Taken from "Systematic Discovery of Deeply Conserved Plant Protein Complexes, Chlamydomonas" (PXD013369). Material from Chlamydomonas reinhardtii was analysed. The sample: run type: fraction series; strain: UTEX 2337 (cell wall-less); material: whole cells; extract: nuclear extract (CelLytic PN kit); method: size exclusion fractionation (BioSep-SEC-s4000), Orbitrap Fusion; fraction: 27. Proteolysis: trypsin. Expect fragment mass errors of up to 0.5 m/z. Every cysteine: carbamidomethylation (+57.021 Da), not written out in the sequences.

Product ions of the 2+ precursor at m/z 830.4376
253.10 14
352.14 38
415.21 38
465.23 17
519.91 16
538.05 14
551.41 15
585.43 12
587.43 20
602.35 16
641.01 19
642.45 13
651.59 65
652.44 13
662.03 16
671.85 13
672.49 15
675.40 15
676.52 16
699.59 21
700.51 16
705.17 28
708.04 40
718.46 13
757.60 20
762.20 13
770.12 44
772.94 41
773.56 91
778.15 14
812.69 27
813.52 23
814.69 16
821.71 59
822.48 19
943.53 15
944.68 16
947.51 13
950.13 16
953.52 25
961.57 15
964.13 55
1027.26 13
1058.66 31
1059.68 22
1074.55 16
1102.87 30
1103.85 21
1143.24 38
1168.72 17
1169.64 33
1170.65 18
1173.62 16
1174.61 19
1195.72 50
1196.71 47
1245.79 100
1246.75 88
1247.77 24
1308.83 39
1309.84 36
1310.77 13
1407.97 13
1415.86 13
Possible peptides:
1. DHVLHDEDIVQIVK (0.99)
Modified residues: none
Calculated monoisotopic mass: 1658.8628 Da
Precursor error: -1.3 ppm
Backbone bonds with an ion: 11 of 13
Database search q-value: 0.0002
Measured neutral mass: 1658.861 Da
Explained peaks: 253.10 [b2]; 352.14 [b3]; 465.23 [b4]; 538.05 [b9++]; 602.35 [b5]; 651.59 [b11++]; 699.59 [y6]; 708.04 [b12++]; 757.60 [b13++]; 772.94 [y13++]; 821.71 [precursor-H2O++]; 943.53 [y8 or b8-H2O]; 961.57 [b8]; 1058.66 [y9]; 1059.68 [y9 isotope]; 1074.55 [b9]; 1173.62 [b10]; 1195.72 [y10]; 1196.71 [y10 isotope]; 1308.83 [y11]; 1309.84 [y11 isotope]; 1407.97 [y12]